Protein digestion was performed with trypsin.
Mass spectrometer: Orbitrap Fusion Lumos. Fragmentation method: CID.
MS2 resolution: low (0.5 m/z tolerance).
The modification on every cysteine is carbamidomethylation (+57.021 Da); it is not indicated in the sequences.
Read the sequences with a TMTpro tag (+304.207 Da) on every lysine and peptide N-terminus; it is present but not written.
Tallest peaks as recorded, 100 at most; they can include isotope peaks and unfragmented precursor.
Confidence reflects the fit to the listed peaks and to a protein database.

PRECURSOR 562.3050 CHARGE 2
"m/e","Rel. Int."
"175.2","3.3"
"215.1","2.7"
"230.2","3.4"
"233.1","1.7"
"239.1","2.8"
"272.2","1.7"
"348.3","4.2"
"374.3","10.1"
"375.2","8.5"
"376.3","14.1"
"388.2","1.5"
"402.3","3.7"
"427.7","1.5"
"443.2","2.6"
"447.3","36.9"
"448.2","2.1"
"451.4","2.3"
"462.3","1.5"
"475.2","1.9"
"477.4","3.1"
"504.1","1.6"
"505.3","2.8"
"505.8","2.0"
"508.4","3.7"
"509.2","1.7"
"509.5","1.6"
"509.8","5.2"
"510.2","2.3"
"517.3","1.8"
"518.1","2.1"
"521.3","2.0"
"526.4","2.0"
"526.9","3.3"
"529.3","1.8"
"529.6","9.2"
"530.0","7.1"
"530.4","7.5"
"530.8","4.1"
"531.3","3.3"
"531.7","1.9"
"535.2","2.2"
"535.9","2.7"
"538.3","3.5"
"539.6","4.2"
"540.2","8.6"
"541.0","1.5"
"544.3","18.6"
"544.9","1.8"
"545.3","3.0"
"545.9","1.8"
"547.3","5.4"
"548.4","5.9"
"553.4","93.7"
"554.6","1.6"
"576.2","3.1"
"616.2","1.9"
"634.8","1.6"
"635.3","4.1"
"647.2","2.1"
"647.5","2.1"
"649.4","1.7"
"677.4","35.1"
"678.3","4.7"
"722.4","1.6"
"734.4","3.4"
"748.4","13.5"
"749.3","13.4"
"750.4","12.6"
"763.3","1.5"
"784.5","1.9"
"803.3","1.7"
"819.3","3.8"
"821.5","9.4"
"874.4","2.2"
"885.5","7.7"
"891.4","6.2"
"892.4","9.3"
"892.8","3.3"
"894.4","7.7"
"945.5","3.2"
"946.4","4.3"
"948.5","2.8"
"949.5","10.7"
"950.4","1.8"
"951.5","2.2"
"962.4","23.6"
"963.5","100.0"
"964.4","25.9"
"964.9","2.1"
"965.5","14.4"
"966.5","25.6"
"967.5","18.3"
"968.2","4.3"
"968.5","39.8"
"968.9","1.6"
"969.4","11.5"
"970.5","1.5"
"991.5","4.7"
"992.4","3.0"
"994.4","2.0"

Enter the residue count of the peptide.
It has 9 residues.

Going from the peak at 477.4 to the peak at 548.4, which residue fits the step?
Spacing 71.0 -> alanine (A), residue mass 71.0.

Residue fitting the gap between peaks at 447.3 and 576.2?
Here the gap is 128.9, a match for glutamate (E) with its residue mass of 129.0.

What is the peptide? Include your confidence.
ATAEGSAGR, almost certain, 99%

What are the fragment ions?
553.4 (parent-H2O++); 447.3 (y5+); 677.4 (b4+); 376.3 (b1+); 748.4 (y8+); 949.5 (b8+); 821.5 (b6+); 892.4 (b7+); 548.4 (b3+); 678.3 (b4+ M+1); 348.3 (a1+); 734.4 (b5+); 175.2 (y1+); 576.2 (y6+); 477.4 (b2+); 448.2 (y5+ M+1); 950.4 (b8+ M+1)

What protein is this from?
Rab11 family-interacting protein 1 (RAB11FIP1, Q6WKZ4), residues 1130 to 1138.